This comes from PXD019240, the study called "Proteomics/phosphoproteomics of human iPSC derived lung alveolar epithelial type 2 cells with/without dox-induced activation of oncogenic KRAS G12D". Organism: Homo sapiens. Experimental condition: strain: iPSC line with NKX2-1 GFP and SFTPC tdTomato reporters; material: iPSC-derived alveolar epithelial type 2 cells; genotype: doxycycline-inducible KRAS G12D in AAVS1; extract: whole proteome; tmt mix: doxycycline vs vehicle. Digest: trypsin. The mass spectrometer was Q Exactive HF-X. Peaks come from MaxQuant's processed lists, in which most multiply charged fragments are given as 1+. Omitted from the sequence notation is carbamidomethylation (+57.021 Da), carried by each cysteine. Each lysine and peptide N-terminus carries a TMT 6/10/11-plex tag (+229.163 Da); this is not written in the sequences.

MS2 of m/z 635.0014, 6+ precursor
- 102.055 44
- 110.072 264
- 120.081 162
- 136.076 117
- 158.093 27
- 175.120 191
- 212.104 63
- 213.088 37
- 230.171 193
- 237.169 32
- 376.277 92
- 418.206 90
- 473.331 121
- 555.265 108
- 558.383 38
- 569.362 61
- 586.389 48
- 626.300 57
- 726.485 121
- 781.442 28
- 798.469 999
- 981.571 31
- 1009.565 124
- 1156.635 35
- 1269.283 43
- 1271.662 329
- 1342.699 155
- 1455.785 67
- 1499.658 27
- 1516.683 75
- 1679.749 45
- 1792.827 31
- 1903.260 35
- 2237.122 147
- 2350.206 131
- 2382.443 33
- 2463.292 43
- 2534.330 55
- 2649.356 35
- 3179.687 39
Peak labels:
mz,ion
175.12,y1 +R
418.21,y3 +QD
555.27,y4 +H
626.30,y5 +A
1516.68,y12
1679.75,y13 +Y
1792.83,y14 +I
2237.12,y16 +SK
2350.21,y17 +I
2463.29,y18 +L
2534.33,y19 +A
2649.36,y20 +D
586.39,b3 +SLR
798.47,b5 +PD
1009.57,b7 +PN
1156.64,b8 +F
1271.66,b9 +D
1342.70,b10 +A
1455.79,b11 +L
3179.69,b23
158.09,y1-NH3
1499.66,y12-NH3
569.36,b3-NH3
781.44,b5-NH3
981.57,a7
212.10,int PN
213.09,int PD
558.38,int ISK
102.06,imm. E
110.07,imm. H
120.08,imm. F
136.08,imm. Y
230.17,cleaved tag
Matches:
#1 SLRPDPNFDALISKIYPSREEYEAHQDR: very high, 99%
Chemical formula: C163[13C]8H264N44[15N]2O52
Mass error: +0.3 ppm
Matched intensity: 89%
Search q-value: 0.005
Observed mass: 3803.965 Da